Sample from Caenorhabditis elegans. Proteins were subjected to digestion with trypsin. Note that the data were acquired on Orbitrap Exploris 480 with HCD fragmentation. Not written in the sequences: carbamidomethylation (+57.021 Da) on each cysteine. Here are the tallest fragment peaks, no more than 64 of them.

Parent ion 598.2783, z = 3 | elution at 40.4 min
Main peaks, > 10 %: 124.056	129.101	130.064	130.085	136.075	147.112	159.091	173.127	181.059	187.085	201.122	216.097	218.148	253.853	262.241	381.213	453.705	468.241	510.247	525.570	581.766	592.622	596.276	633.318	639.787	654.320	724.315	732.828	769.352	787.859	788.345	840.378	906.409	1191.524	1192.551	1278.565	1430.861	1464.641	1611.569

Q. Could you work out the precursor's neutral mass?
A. 1791.813 Da, calculated as (m/z − 1.00728) × 3.

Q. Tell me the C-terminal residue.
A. Lysine (K)

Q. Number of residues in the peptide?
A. It contains 15 residues.

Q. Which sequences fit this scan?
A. ISQWSGDLHDWSYAK
Assignment confidence: near certain
Also possible: -

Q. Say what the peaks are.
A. y1+ 147.112, y2+ 218.148, y3+ 381.213, y4+ 468.241, y5+ 654.320, y6+ 769.352, y7+ 906.409, y7++ 453.705, y8++ 510.247, y10+ 1191.524, y10++ 596.276, y11+ 1278.565, y11++ 639.787, y12+ 1464.641, y12++ 732.828, y14++ 840.378, b2+ 201.122, b13++ 788.345, y1-H2O+ 129.101, y1-NH3+ 130.085, y12-NH3++ 724.315, y13-H2O++ 787.859, a2+ 173.127, int(SQ) 216.097, imm. Y 136.075, imm. W 159.091

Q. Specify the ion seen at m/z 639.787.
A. m/z: 639.787 | Ion: y11++ | Description: the last 11 residues (SGDLHDWSYAK), charge 2+

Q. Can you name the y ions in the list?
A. y1, y2, y3, y4, y5, y6, y7, y8, y10, y11, y12 and y14.

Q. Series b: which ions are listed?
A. b2 and b13.